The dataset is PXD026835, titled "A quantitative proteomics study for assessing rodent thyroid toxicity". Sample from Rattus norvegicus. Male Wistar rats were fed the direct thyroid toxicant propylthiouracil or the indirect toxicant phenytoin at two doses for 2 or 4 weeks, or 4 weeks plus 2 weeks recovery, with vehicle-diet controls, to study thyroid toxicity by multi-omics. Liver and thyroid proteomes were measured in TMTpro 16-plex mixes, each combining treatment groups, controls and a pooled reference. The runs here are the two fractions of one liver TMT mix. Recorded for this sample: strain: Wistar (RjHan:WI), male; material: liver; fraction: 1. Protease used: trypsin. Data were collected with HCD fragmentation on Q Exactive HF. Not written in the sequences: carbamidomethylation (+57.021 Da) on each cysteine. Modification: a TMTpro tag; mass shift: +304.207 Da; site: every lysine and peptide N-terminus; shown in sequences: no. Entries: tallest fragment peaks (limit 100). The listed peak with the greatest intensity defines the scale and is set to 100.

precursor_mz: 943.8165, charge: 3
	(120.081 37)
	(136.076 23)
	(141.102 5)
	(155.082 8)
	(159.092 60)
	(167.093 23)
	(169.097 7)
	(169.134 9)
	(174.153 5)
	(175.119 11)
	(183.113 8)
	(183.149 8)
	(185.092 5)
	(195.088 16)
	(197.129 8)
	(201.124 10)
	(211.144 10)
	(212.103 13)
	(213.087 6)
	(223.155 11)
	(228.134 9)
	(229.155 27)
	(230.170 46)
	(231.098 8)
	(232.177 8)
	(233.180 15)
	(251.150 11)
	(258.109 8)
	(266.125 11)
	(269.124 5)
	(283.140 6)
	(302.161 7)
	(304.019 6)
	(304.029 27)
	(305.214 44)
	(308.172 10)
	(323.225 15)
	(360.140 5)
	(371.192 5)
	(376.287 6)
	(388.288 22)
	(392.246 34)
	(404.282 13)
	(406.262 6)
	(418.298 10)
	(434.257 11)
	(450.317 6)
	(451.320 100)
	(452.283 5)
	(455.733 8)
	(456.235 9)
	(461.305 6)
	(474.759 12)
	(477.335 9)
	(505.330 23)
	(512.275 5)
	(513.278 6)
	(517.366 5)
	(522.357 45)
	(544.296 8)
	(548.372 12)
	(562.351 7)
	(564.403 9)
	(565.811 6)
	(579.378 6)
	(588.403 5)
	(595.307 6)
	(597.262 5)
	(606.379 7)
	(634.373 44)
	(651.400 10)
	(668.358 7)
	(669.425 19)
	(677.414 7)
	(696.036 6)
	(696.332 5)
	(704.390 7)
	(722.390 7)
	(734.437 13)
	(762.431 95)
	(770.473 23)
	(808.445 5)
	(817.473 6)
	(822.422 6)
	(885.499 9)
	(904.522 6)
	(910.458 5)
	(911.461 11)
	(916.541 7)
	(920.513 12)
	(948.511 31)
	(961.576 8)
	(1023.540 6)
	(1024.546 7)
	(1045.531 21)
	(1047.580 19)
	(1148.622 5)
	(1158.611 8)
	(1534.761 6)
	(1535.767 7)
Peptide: SLEQWVTEEAGHLCDTFAK - 0.99
Modified residues: only the fixed ones
Chemical formula: C113[13C]14H195N27[15N]4O39S
Monoisotopic mass: 2828.4300 Da
Mass error: -0.8 ppm
Intensity explained: 57%
From protein: Cytochrome P450 2D26 (Cyp2d26, P10634)
Protein positions: 151-169
Stretches of unproven order: E8-G11
Explained peaks: 451.320 y1 +K; 522.357 y2 +A; 669.425 y3 +F; 770.473 y4 +T; 885.499 y5 +D; 1045.531 y6 +C; 1158.611 y7 +L; 392.246 b1 +S; 505.330 b2 +L; 634.373 b3 +E; 762.431 b4 +Q; 948.511 b5 +W; 1047.580 b6 +V; 1148.622 b7 +T; 1534.761 b11; 477.335 a2; 606.379 a3; 734.437 a4; 920.513 a5; 167.093 int. GH-CO; 183.113 int. VT-H2O; 195.088 int. GH; 201.124 int. VT; 213.087 int. TE-H2O; 223.155 int. HL-CO; 231.098 int. TE; 251.150 int. HL; 258.109 int. EQ; 266.125 int. AGH; 308.172 int. GHL; 360.140 int. TEE; 371.192 int. LEQ; 120.081 imm. F; 159.092 imm. W; 305.214 whole tag; 1535.767 b11 isotope